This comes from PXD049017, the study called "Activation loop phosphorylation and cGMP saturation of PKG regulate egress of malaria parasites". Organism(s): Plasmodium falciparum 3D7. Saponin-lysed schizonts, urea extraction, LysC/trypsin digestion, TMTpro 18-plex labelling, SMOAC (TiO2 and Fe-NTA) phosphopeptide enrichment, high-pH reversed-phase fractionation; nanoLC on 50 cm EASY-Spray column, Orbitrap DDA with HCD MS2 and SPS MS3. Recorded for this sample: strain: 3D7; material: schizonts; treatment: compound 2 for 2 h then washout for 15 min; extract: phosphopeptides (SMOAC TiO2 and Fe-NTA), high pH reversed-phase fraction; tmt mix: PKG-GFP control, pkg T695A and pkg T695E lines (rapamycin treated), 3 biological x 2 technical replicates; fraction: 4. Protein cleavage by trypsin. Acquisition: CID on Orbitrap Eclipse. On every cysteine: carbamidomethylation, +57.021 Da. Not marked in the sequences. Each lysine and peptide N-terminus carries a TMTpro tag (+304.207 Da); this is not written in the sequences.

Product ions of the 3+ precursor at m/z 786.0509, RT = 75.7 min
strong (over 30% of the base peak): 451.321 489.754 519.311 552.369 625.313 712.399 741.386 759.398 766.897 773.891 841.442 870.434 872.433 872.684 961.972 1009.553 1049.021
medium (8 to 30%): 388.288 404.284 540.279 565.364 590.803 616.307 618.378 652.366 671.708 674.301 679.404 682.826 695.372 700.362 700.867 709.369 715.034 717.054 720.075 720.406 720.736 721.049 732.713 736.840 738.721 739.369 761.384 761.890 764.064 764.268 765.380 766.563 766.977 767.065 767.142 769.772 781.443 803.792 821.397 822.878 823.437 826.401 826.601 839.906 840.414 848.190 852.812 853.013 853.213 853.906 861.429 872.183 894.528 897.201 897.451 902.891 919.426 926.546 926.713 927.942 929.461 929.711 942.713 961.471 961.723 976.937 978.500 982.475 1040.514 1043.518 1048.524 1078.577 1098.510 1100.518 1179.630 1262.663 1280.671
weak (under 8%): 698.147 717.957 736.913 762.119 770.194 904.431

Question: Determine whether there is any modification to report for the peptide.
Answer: Yes, phosphorylation on S7.

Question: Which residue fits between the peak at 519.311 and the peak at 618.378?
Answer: Subtraction gives 99.067, which matches the residue mass of valine (V) (99.068).

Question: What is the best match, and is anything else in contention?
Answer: VDVYLDS[+79.9663]TTHECTK
Chance of being right: 95%
Other candidates: VDVYLDST[+79.9663]THECTK, probability 5%

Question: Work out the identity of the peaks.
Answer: 404.284 [b1] | 451.321 [y1] | 489.754 [y5++] | 519.311 [b2] | 540.279 [y6++] | 552.369 [y2] | 590.803 [y7++] | 618.378 [b3] | 625.313 [y8-H3PO4++] | 674.301 [y8++] | 682.826 [y9-H3PO4++] | 695.372 [y3-NH3] | 709.369 [b10-H3PO4++] | 712.399 [y3] | 739.369 [y10-H3PO4++] | 773.891 [b11-H3PO4++] | 781.443 [b4] | 822.878 [b11++] | 823.437 [y4-H2O] | 841.442 [y4] | 853.906 [b12-H3PO4++] | 870.434 [y12-H3PO4++] | 894.528 [b5] | 902.891 [b12++] | 904.431 [b13-H3PO4++] | 919.426 [y12++] | 927.942 [y13-H3PO4++] | 961.471 [y5-NH3] | 976.937 [y13++] | 978.500 [y5] | 1009.553 [b6] | 1078.577 [b7-H3PO4] | 1179.630 [b8-H3PO4] | 1280.671 [b9-H3PO4]

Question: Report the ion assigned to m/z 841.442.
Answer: The peak at m/z 841.442 is the ion y4, which here means the last 4 residues (ECTK), charge 1+.